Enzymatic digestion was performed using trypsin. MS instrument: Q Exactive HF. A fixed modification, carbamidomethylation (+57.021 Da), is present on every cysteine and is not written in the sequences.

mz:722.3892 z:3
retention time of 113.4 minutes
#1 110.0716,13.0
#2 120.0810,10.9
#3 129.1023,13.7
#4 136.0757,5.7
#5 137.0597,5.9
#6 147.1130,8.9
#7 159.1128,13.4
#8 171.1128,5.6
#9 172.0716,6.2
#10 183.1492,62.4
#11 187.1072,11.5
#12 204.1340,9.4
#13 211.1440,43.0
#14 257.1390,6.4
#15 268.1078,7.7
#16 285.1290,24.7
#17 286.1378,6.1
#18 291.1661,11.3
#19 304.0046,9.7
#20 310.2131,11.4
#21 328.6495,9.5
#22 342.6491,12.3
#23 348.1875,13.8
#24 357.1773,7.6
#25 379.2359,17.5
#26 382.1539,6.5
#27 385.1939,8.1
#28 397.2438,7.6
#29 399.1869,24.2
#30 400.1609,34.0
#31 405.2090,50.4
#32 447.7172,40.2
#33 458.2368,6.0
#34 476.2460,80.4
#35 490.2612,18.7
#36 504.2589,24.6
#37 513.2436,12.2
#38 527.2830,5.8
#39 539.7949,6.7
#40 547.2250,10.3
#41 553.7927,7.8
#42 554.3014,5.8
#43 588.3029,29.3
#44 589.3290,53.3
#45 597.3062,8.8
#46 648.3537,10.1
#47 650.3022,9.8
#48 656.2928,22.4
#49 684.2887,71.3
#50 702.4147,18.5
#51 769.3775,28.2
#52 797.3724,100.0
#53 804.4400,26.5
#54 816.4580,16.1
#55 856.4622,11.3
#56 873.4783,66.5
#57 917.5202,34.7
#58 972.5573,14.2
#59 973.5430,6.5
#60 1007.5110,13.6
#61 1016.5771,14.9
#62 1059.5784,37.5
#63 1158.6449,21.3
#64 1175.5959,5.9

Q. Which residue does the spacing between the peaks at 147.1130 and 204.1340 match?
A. It works out to 57.0210, which fits glycine (G) (residue mass 57.0215).

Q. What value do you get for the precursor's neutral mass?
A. Neutral mass = 3 × (m/z − 1.00728) = 2164.146 Da.

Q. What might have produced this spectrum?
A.
  FHDFHIPIVSVGNLIAGGSGK (very strong)

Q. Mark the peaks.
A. 797.3724: b(6), 476.2460: y(6), 684.2887: b(5), 873.4783: y(10), 183.1492: internal IP-CO, 589.3290: y(7), 405.2090: y(5), 211.1440: internal IP, 447.7172: b(7)^2, 1059.5784: y(12), 400.1609: b(3), 588.3029: b(10)-H2O^2, 769.3775: a(6), 504.2589: b(8)^2, 399.1869: b(6)^2, 656.2928: a(5), 1158.6449: y(13), 702.4147: y(8), 816.4580: y(9), 348.1875: y(4), 129.1023: y(1)-H2O, 1007.5110: b(8), 110.0716: H immonium, 342.6491: b(5)^2, 513.2436: internal DFHI, 187.1072: y(2)-NH3, 310.2131: internal PIV, 291.1661: y(3), 120.0810: F immonium, 547.2250: b(4), 204.1340: y(2), 147.1130: y(1), 597.3062: b(10)^2, 553.7927: b(9)^2, 397.2438: internal PIVS, 382.1539: b(3)-H2O, 257.1390: a(2), 172.0716: internal GN, 458.2368: y(6)-H2O, 1175.5959: b(10)-H2O